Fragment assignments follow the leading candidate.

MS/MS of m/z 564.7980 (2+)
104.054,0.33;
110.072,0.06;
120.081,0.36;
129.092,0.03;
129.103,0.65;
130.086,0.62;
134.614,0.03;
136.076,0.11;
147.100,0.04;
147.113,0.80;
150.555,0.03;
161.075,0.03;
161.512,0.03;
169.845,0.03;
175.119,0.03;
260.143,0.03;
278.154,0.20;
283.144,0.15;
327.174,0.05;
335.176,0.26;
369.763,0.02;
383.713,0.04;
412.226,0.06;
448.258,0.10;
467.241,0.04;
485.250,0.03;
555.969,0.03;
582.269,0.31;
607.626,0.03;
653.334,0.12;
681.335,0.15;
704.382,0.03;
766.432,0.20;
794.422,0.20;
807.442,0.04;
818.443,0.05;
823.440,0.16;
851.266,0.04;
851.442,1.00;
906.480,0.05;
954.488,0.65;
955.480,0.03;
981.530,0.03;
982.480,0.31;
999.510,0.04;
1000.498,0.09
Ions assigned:
147.113 y1 +K
278.154 y2 +M
335.176 y3 +G
448.258 y4 +L
981.530 y8
467.241 b3 +FYR
582.269 b4 +D
681.335 b5 +V
794.422 b6 +L
851.442 b7 +G
982.480 b8 +M
129.103 y1-18
130.086 y1-17
260.143 y2-18
283.144 a2
954.488 a8
104.054 immonium M
120.081 immonium F
136.076 immonium Y
Plausible peptides:
1) FYRDVLGMK [0.99]
Calculated monoisotopic mass: 1127.5798 Da
Error: +1.5 ppm
Share of listed intensity explained: 82%
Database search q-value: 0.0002
From protein: Glyoxalase domain-containing protein 4 (GLOD4, Q9HC38)

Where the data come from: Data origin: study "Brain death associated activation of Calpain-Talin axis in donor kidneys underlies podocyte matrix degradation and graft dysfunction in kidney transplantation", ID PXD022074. Taxonomy: Homo sapiens. Peptides were produced with trypsin as the protease. Note that the instrument was Q Exactive HF.